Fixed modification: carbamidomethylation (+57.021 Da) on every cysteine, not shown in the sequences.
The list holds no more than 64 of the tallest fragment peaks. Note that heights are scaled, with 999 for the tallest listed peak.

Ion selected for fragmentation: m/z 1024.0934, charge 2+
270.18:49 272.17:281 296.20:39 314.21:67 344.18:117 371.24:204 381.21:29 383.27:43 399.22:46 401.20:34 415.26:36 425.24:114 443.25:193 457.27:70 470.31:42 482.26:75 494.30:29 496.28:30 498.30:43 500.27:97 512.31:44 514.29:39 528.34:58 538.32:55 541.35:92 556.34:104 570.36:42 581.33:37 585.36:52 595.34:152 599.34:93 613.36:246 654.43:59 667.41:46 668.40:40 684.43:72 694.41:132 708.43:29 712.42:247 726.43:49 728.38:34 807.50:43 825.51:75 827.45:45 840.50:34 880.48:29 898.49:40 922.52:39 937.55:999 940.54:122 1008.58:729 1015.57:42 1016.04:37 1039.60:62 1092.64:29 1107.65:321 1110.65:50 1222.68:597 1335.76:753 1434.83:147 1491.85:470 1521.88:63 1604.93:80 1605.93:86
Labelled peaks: 272.17 y2 +PR, 371.24 y3 +V, 470.31 y4 +V, 541.35 y5 +A, 654.43 y6 +I, 840.50 y8 +GE, 937.55 y9 +P, 1008.58 y10 +A, 1107.65 y11 +V, 1222.68 y12 +D, 1335.76 y13 +L, 1434.83 y14 +V, 1491.85 y15 +G, 1604.93 y16 +L, 314.21 b3 +LVT, 443.25 b4 +E, 556.34 b5 +L, 613.36 b6 +G, 712.42 b7 +V, 825.51 b8 +L, 940.54 b9 +D, 1039.60 b10 +V, 1110.65 b11 +A, 296.20 b3-H2O, 425.24 b4-H2O, 538.32 b5-H2O, 595.34 b6-H2O, 694.41 b7-H2O, 807.50 b8-H2O, 922.52 b9-H2O, 1092.64 b11-H2O, 415.26 a4, 528.34 a5, 585.36 a6, 684.43 a7, 270.18 int. LGV, 344.18 int. TEL, 383.27 int. LGVL, 399.22 int. ELGV, 401.20 int. TELG, 1605.93 y16 iso1
Top candidate: LVTELGVLDVAPGEIAVVPR (prob. 99%)
Chemical formula: C93H159N23O28; Calculated mass: 2046.1725 Da; Mass error: -0.1 ppm; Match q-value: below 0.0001; Source protein: Homogentisate 1,2-dioxygenase (hmgA, Q1D8L9); Protein positions: 169-188; Organism: Myxococcus xanthus; Neutral mass: 2046.172 Da

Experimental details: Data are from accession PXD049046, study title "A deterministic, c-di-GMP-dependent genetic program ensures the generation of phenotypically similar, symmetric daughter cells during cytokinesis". organism=Myxococcus xanthus. The protease here was trypsin. Fragmentation: HCD; instrument: Orbitrap Exploris 480.